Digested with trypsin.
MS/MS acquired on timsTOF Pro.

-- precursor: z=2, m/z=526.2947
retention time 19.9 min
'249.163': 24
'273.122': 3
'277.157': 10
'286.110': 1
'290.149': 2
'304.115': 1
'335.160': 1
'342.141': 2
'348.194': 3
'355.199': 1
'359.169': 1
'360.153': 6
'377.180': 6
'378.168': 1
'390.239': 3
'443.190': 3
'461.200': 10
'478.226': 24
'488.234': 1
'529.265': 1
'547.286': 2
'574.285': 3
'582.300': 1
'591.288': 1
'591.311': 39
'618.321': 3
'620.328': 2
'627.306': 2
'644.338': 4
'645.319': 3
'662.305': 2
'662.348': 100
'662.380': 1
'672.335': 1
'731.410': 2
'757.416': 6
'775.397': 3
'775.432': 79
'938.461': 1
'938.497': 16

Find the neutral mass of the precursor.
Take the m/z, subtract 1.00728, multiply what remains by 2, and you get 1050.575 Da.

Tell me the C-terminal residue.
Arginine, i.e. R.

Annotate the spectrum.
290.149: y2 +DR; 377.180: y3 +S; 478.226: y4 +T; 591.311: y5 +I; 662.348: y6 +A; 775.432: y7 +I; 938.497: y8 +Y; 277.157: b2 +LY; 390.239: b3 +I; 273.122: y2-17; 359.169: y3-18; 360.153: y3-17; 461.200: y4-17; 574.285: y5-17; 644.338: y6-18; 645.319: y6-17; 757.416: y7-18; 249.163: a2; 304.115: int(TSD); 348.194: int(YIA)

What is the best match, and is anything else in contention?
LYIAITSDR
Confidence: high
Alternatives: none found

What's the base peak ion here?
m/z 662.348 is assigned as y6, that is, the last 6 residues (AITSDR), charge 1+.

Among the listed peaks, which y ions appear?
y2, y3, y4, y5, y6, y7 and y8.

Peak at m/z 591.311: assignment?
The ion observed at m/z 591.311 is y5. It represents the last 5 residues (ITSDR), charge 1+.

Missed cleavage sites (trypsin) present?
None were missed.